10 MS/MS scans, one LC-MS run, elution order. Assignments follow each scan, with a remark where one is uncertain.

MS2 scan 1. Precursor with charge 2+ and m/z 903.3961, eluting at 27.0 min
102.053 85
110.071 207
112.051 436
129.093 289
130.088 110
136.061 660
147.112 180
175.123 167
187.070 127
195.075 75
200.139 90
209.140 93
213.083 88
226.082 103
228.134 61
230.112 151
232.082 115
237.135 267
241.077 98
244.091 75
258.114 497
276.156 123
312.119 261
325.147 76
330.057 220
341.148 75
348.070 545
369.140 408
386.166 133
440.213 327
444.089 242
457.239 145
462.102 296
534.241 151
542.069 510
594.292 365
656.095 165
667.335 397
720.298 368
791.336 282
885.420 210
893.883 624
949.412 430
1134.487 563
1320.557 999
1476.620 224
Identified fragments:
  130.088 y1-NH3+
  147.112 y1+
  187.070 internal GE
  226.082 internal GEG-H2O
  228.134 internal AGV
  230.112 a2+
  241.077 b2-NH3+
  244.091 internal GEG
  276.156 y2+
  312.119 b3-NH3+
  369.140 b4-NH3+
  386.166 b4+
  534.241 y4+
  720.298 y6+
  791.336 y7+
  893.883 precursor-H2O++
  949.412 y9+
  1134.487 y11+
  1320.557 y13+
  1476.620 y15+
Peptide matches: {"QEAGVGEGQGTAGEEEEK via the M+1 peak": 0.99}

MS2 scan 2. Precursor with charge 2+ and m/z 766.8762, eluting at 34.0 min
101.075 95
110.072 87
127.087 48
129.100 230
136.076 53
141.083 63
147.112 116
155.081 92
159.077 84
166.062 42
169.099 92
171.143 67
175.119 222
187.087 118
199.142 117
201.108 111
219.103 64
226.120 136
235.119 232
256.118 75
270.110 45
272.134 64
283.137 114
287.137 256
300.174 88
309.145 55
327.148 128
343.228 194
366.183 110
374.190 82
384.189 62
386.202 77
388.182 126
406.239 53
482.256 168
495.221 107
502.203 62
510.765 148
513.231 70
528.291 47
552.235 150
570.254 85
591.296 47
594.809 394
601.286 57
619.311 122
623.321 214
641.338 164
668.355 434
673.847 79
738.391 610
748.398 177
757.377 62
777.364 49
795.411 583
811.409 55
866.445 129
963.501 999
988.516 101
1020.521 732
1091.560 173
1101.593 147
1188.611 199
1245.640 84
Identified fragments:
  127.087 internal GP-CO
  155.081 internal GP
  159.077 a2+
  169.099 internal PA
  175.119 y1+
  226.120 internal GPA
  270.110 b3-H2O+
  482.256 y11++
  495.221 b6-H2O+
  510.765 y12++
  513.231 b6+
  528.291 y6+
  552.235 b7-H2O+
  570.254 b7+
  594.809 y14++
  623.321 y15++
  641.338 y7+
  673.847 y16++
  738.391 y8+
  777.364 b10-H2O+
  795.411 y9+
  866.445 y10+
  963.501 y11+
  1020.521 y12+
  1091.560 y13+
  1188.611 y14+
  1245.640 y15+
Peptide matches: {"GETGPAGPAGPP(+15.99)GPAGAR": 0.75}

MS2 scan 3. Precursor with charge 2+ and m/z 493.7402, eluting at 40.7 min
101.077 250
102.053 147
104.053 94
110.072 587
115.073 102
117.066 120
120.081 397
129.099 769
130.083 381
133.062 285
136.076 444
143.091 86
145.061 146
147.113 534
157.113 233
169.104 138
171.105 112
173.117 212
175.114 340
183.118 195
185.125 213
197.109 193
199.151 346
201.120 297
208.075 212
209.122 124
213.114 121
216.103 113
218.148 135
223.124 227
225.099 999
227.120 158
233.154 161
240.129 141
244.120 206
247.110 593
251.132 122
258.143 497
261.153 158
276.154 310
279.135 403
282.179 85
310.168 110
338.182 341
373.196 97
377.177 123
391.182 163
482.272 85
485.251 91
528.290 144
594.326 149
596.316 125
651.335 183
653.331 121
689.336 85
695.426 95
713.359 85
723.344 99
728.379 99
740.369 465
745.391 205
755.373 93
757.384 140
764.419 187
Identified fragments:
  104.053 immonium M
  117.066 a2+
  145.061 b2+
  247.110 y2+
  528.290 b5+
  723.344 b7-NH3+
  728.379 y6+
  740.369 b7+
Peptide matches: {"SGNLRPDPM": 0.60}

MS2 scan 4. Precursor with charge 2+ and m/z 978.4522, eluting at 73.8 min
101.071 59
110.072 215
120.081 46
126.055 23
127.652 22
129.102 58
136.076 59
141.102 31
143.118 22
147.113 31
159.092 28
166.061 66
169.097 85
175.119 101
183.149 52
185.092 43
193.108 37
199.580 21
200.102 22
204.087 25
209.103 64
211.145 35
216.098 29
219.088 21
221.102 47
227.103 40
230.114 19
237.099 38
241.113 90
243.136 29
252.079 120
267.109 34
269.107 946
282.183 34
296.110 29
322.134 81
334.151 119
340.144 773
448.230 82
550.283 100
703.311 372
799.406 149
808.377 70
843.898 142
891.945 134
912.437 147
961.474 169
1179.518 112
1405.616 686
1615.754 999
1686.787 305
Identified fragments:
  101.071 immonium Q
  110.072 immonium H
  141.102 internal AP-CO
  159.092 immonium W
  169.097 internal AP
  175.119 y1+
  183.149 internal PL-CO
  209.103 internal HA
  211.145 internal PL
  216.098 internal QS
  227.103 internal PE
  241.113 a2+
  269.107 b2+
  282.183 internal APL
  322.134 b3-H2O+
  340.144 b3+
  448.230 y3+
  550.283 b5+
  703.311 y11++
  808.377 y13++
  843.898 y14++
  1179.518 y9+
  1405.616 y11+
  1615.754 y13+
  1686.787 y14+
Peptide matches: {"MHAPLPEQQQSMESWR via the M+1 peak": 0.90}

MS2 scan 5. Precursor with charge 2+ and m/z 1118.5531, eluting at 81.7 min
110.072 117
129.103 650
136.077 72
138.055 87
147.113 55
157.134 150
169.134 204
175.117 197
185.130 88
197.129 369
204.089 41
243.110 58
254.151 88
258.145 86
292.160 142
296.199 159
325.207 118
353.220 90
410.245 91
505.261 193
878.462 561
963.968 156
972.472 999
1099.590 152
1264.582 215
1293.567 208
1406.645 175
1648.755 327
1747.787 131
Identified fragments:
  110.072 immonium H
  129.103 y1-H2O+
  136.077 immonium Y
  147.113 y1+
  169.134 internal PV-CO
  197.129 internal PV
  243.110 internal NQ
  258.145 y2-H2O+
  292.160 b2+
  296.199 internal PVV
  505.261 y4+
  878.462 y7+
  963.968 y16-NH3++
  972.472 y16++
  1293.567 y10+
  1406.645 y11+
  1648.755 y13+
  1747.787 y14+
Peptide matches: {"YKPVVNQIEC(+45.99)HPYLTQEK via the M+1 peak": 0.90}

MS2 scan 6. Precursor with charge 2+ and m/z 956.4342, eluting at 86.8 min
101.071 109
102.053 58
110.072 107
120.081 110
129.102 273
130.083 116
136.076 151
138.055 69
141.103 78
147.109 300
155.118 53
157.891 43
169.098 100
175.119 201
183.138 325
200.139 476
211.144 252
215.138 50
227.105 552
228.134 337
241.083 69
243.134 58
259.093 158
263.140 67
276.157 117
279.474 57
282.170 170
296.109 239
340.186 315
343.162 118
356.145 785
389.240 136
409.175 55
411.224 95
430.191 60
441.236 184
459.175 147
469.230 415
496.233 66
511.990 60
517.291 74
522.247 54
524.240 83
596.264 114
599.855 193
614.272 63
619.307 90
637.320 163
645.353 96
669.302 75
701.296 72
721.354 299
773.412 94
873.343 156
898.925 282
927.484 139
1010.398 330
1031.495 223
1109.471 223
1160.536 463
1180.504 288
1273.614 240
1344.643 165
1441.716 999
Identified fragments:
  102.053 immonium E
  110.072 immonium H
  129.102 y1-H2O+
  136.076 immonium Y
  200.139 a2+
  228.134 b2+
  296.109 y2+
  343.162 b3+
  430.191 b4+
  459.175 y3+
  614.272 b6-H2O+
  701.296 y5+
  873.343 y7+
  1010.398 y8+
  1109.471 y9+
  1180.504 y10+
Peptide matches: {"NLDSTTVAVHGDEIYC(+45.99)K via the M+1 peak": 0.99}

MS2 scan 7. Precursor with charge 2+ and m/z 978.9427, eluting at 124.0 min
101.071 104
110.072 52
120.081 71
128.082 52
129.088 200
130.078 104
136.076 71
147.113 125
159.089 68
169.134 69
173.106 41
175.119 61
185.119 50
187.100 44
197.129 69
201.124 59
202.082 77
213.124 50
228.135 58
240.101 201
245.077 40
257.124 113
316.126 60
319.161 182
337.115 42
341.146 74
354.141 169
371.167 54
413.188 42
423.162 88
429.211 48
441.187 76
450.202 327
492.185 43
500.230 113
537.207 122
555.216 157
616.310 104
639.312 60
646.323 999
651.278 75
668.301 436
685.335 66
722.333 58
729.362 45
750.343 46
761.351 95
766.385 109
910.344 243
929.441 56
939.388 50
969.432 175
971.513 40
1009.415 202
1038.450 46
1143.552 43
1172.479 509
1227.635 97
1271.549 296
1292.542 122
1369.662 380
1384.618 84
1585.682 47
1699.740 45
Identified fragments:
  101.071 a1+
  136.076 immonium Y
  147.113 y1+
  169.134 internal PV-CO
  197.129 internal PV
  202.082 internal NS
  228.135 internal NL
  240.101 b2-NH3+
  257.124 b2+
  316.126 internal NSN
  319.161 y3+
  354.141 b3-NH3+
  371.167 b3+
  429.211 internal NSNL
  450.202 y4+
  555.216 b5-NH3+
  646.323 y6+
  668.301 b6-NH3+
  685.335 b6+
  761.351 y7+
  766.385 b7-H2O+
  910.344 y8+
  929.441 b8-H2O+
  969.432 precursor-H2O++
  1009.415 y9+
  1172.479 y10+
  1271.549 y11+
  1292.542 b11-H2O+
  1384.618 y12+
  1699.740 y15+
Peptide matches: {"QQNSNLVYVC(+45.99)DPVMGDK via the M+1 peak": 0.99}

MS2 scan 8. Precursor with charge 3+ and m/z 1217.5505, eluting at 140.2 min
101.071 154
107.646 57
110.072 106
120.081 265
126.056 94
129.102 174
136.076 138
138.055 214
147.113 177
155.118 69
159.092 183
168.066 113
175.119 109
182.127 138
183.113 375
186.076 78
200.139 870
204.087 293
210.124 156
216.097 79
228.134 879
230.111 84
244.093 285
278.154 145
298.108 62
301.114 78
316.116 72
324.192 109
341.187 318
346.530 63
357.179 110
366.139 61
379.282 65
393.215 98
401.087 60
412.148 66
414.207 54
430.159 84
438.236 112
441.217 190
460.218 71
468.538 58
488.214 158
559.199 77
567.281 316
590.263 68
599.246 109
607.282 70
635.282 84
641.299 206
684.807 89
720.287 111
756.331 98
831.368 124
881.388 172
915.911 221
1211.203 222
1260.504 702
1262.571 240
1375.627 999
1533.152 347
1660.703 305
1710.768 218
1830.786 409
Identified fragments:
  101.071 a1+
  120.081 immonium F
  129.102 y1-H2O+
  136.076 immonium Y
  147.113 y1+
  159.092 immonium W
  200.139 a2+
  210.124 b2-H2O+
  216.097 internal SQ
  228.134 b2+
  244.093 internal NE
  278.154 y2+
  301.114 internal NEG
  316.116 internal EGE
  324.192 b3-NH3+
  357.179 internal INE
  430.159 internal NEGE
  438.236 b4-NH3+
  441.217 y3+
  488.214 internal PENF
  567.281 b5-NH3+
  635.282 internal PENFF
  641.299 y5+
  756.331 y6+
  881.388 b8-H2O+
  915.911 y16++
  1211.203 precursor-NH3+++
  1260.504 y10+
  1262.571 y21++
  1375.627 y23++
  1533.152 y26++
  1660.703 y14+
  1830.786 y16+
Peptide matches: {"QVINEGEEPENFFWVGIGSQKPYDEDAEYMK via the M+2 peak": 0.45, "QVIN(+0.98)EGEEPENFFWVGIGSQKPYDEDAEYMK via the M+1 peak": 0.40}
A deamidated peptide is hard to tell from a heavier isotope of the unmodified one.

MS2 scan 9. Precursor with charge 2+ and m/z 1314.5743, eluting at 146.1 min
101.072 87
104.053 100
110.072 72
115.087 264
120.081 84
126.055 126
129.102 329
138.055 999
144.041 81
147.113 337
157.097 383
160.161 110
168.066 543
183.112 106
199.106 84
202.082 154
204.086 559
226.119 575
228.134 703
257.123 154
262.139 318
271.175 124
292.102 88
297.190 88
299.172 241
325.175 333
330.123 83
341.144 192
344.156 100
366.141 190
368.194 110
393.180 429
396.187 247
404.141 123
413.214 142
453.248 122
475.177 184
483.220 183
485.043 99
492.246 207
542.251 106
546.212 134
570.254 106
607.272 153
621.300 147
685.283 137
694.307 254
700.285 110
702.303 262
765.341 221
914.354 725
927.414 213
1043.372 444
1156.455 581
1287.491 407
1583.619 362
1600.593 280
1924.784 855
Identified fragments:
  101.072 immonium Q
  104.053 immonium M
  129.102 a2+
  147.113 y1+
  157.097 b2+
  202.082 internal NS
  226.119 internal PQ
  228.134 b3+
  257.123 internal AAN
  262.139 y2+
  271.175 a4+
  299.172 b4+
  341.144 internal DPQ
  344.156 internal AANS
  393.180 y3+
  396.187 b5-NH3+
  404.141 internal NSSD
  413.214 b5+
  453.248 internal PQVQ
  483.220 b6-NH3+
  492.246 y4+
  570.254 b7-NH3+
  607.272 y5+
  685.283 b8-NH3+
  694.307 y6+
  702.303 b8+
  765.341 y7+
  927.414 b10+
  1043.372 y9+
  1156.455 y10+
  1287.491 y11+
  1583.619 y14-NH3+
Peptide matches: {"GVAANSSDPQVQNAMLEC(+45.99)ASDVMDK via the M+2 peak": 0.98}

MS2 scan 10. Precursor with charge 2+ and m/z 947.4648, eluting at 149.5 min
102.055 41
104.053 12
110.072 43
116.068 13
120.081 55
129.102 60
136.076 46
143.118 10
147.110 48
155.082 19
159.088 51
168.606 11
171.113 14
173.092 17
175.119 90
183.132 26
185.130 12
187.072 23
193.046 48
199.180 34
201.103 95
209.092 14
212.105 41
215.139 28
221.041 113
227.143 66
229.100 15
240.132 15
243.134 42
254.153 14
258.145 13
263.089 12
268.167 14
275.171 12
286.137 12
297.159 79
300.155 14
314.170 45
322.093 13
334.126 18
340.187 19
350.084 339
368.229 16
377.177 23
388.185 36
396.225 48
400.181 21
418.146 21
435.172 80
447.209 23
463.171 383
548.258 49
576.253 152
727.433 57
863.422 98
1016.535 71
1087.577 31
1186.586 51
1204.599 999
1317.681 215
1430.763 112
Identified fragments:
  102.055 immonium E
  104.053 immonium M
  175.119 y1+
  193.046 a2+
  215.139 internal EI-CO
  221.041 b2+
  229.100 internal PM
  243.134 internal EI
  314.170 internal AEI
  322.093 a3+
  350.084 b3+
  377.177 y3+
  388.185 internal SSVN
  435.172 a4+
  463.171 b4+
  548.258 a5+
  576.253 b5+
  863.422 y8+
  1317.681 y12+
  1430.763 y13+
Peptide matches: {"C(+45.99)AEIIIPMLSSVNVSDR via the M+1 peak": 0.99}

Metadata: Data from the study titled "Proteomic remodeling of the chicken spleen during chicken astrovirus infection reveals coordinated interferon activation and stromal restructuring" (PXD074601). The sample under study is from Gallus gallus. Conditions of this sample: strain: specific-pathogen-free White Leghorn; material: spleen; time: 4 days post-infection. Enzyme: trypsin. What were the spectra measured on? Q Exactive.